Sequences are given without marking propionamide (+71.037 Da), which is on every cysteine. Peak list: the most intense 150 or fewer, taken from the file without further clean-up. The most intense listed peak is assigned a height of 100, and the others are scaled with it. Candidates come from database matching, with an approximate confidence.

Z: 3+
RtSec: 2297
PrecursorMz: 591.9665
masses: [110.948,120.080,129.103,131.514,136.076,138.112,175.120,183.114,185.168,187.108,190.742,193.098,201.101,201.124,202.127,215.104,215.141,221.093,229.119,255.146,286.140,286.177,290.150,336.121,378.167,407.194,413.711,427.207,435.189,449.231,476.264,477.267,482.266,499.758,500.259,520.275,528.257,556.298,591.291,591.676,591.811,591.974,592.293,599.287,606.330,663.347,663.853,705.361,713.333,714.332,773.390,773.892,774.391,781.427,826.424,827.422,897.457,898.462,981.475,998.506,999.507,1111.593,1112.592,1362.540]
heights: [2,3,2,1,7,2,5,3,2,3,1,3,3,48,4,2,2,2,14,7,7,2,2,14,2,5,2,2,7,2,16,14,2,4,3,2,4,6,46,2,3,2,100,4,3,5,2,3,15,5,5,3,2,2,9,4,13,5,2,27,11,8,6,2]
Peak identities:
| m/z | ion |
|---|---|
| 175.120 | y1 +R |
| 290.150 | y2 +D |
| 427.207 | y3 +H |
| 528.257 | y4 +T |
| 599.287 | y5 +A |
| 713.333 | y6 +N |
| 826.424 | y7 +I |
| 413.711 | y7^2 |
| 897.457 | y8 +A |
| 449.231 | y8^2 |
| 998.506 | y9 +T |
| 499.758 | y9^2 |
| 1111.593 | y10 +I |
| 556.298 | y10^2 |
| 663.347 | y12^2 +DV |
| 773.390 | y14^2 +GY |
| 229.119 | b2 +DL |
| 286.140 | b3 +G |
| 981.475 | y9-NH3 |
| 201.124 | a2 |
| 187.108 | int DV-CO |
| 193.098 | int GY-CO |
| 215.104 | int DV |
| 215.141 | int IT |
| 221.093 | int GY |
| 286.177 | int ITA |
| 336.121 | int GYD |
| 378.167 | int YDV |
| 435.189 | int GYDV |
| 136.076 | immonium Y |
| 202.127 | a2 iso1 |
| 500.259 | y9^2 iso1 |
| 663.853 | y12^2 iso1 |
| 714.332 | y6 iso1 |
| 773.892 | y14^2 iso1 |
| 774.391 | y14^2 iso2 |
| 827.422 | y7 iso1 |
| 898.462 | y8 iso1 |
| 999.507 | y9 iso1 |
| 1112.592 | y10 iso1 |
Candidate peptides:
1. DLGYDVITAINATHDR - 0.99
Mods: none; Calculated mass: 1772.8693 Da; Bond coverage: 13 of 15; From protein: NADPH-dependent 2,4-dienoyl-CoA reductase, sulfur reductase (SAMN02745219_01747, A0A1M6GIJ0); Residues: 357-372; Measured neutral mass: 1772.878 Da

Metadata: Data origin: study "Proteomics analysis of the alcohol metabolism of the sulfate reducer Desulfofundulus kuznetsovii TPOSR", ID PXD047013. The sample analysed here came from Desulfofundulus sp. TPOSR. Sample details: strain: TPOSR (DSM 110707); genome: GCF_011393055.1; material: cells; treatment: lactate (20 mM) as electron donor; time: mid-exponential phase. Protein cleavage by trypsin. Fragmentation: HCD; instrument: Orbitrap Exploris 480.